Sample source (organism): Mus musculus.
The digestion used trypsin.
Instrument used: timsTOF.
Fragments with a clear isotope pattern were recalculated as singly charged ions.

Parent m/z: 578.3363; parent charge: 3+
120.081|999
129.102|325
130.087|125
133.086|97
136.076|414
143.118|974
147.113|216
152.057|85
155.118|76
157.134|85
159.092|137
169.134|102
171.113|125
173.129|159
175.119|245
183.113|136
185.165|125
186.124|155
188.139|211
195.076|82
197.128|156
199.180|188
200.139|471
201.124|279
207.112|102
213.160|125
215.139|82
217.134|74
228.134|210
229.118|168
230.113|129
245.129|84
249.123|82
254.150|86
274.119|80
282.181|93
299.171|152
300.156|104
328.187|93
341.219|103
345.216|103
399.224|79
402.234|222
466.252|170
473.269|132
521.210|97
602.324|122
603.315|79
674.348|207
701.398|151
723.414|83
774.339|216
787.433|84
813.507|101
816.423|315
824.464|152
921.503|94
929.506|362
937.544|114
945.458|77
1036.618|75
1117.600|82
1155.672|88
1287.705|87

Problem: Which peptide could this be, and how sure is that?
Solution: [Carbamidomethyl]-LQAVEVVITHLAPGTK
Probability correct: 85%

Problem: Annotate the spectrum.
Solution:
* 129.102 = y1-H2O
* 130.087 = y1-NH3
* 143.118 = a1
* 147.113 = y1
* 171.113 = b1
* 228.134 = y5-H2O 2+
* 282.181 = internal LAP
* 299.171 = b2
* 300.156 = internal AVE
* 328.187 = internal VEV
* 399.224 = internal AVEV
* 402.234 = y4
* 473.269 = y5
* 723.414 = y7
* 824.464 = y8
* 937.544 = y9
* 1036.618 = y10